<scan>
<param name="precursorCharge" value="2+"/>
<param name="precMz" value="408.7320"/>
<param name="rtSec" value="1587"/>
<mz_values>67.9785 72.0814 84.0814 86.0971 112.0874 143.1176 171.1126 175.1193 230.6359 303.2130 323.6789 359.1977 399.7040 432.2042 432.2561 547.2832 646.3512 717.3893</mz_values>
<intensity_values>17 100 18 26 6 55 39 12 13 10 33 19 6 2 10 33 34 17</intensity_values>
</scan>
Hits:
1. VAVDEKR	99%
Modifications: none
Elemental formula: C34H61N11O12
Calculated monoisotopic mass: 815.4501 Da
Error: -0.8 ppm
Intensity explained: 86%
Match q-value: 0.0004
Protein match: Ribonucleoside-diphosphate reductase subunit beta (nrdB, Q88NN0)
Residues: 81-87
Organism: Pseudomonas putida
Observed mass: 815.449 Da
Peaks accounted for: 72.08 is immonium V; 84.08 is immonium K-NH3; 112.09 is immonium R-NH3; 143.12 is a2; 171.11 is b2; 175.12 is y1; 303.21 is y2; 323.68 is y5^2; 359.20 is y6^2; 432.26 is y3; 547.28 is y4; 646.35 is y5; 717.39 is y6

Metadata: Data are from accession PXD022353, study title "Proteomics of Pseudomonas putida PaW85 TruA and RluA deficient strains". The sample comes from Pseudomonas putida KT2440. Sample details: strain: PaW85 (KT2440 isogenic); material: whole cells; genotype: truA deletion; medium: M9 glucose + casamino acids; time: mid-log phase. Proteins were cut into peptides with trypsin. Measurements were performed with LTQ Orbitrap XL as the instrument.